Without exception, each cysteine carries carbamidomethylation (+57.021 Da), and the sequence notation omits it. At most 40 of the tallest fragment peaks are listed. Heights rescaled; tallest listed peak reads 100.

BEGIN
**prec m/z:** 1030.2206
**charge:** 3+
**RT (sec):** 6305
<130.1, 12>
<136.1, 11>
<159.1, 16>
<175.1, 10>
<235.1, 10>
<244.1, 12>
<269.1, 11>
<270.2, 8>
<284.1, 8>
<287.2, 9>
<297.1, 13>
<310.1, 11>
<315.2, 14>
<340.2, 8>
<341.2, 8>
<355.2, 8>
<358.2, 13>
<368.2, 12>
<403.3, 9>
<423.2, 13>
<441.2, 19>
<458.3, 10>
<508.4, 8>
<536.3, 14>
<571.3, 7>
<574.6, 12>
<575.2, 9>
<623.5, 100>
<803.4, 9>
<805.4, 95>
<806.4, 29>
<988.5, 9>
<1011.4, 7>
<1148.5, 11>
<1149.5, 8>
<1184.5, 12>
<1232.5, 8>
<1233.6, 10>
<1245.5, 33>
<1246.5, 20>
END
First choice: ASVGAPPDILGPLGQNWGLPPMDPHIIVAR - good
Matched intensity: 58% | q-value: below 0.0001 | Order not shown by the fragments: A1-G4, A5-P20, P21-D23, P24-H25, I27-A29
What each peak is: 175.1: y1; 287.2: a4; 297.1: b4-H2O; 315.2: b4; 358.2: a5; 368.2: b5-H2O; 403.3: y7 2+; 458.3: y4; 571.3: y5; 623.5: y11 2+ or b14 2+; 805.4: y7; 806.4: y7 M+1; 1148.5: y10; 1149.5: y10 M+1; 1245.5: y11 or b14

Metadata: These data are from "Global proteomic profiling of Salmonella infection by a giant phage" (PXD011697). Species of origin: Salmonella phage SPN3US. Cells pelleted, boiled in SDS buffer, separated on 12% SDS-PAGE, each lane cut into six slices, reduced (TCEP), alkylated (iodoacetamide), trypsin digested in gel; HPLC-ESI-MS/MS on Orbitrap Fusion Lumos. Proteolysis was carried out with trypsin. The instrument used was Orbitrap Fusion Lumos. Expect fragment mass errors of up to 0.5 m/z.